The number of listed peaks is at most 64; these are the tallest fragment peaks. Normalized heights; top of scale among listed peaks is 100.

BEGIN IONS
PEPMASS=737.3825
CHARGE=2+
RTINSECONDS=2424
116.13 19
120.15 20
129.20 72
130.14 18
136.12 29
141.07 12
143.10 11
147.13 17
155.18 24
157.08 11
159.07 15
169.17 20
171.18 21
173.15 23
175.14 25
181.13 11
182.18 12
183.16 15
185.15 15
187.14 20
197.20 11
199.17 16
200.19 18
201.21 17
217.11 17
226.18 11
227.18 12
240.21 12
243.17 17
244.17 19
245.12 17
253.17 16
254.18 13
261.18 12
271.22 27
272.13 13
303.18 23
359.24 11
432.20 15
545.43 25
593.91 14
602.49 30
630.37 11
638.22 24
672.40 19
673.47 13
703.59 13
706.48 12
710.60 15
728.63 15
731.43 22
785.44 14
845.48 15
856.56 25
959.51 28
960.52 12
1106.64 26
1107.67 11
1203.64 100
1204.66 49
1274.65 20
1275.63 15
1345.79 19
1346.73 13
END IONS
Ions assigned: y10 = 1203.64, y10 13C = 1204.66, y10 2+ = 602.49, y8 = 959.51, b3 = 271.22, y9 = 1106.64, y1 = 175.14, y5 = 545.43, y3 = 303.18, y6 = 731.43, y11 = 1274.65, immonium F = 120.15, y12 = 1345.79, b2 = 200.19, a3 = 243.17, b3-H2O = 253.17, y11 13C = 1275.63, b2-NH3 = 183.16, precursor-H2O 2+ = 728.63, y4 = 432.20, immonium W = 159.07, y7 = 845.48, y12 13C = 1346.73, y8 13C = 960.52, b2-H2O = 182.18, y9 13C = 1107.67, y1-H2O = 157.08
Suggested sequence: KAAPFNNWLEGAR (confident)
PTMs: none; Formula: C67H100N20O18; Matched intensity: 48%; Backbone bonds with an ion: 11 of 12; Protein: Uncharacterized protein (A0A913WUE9); Protein's organism: Exaiptasia diaphana; Precursor neutral mass: 1472.750 Da

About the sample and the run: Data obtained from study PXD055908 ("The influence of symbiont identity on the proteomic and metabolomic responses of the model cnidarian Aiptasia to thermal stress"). The origin of the sample is Exaiptasia diaphana. The sample: material: host tissue fraction (symbionts removed). Cleavage enzyme: trypsin. Which instrument and fragmentation? Orbitrap Fusion Lumos and HCD. MS2 resolution: low (0.5 m/z tolerance).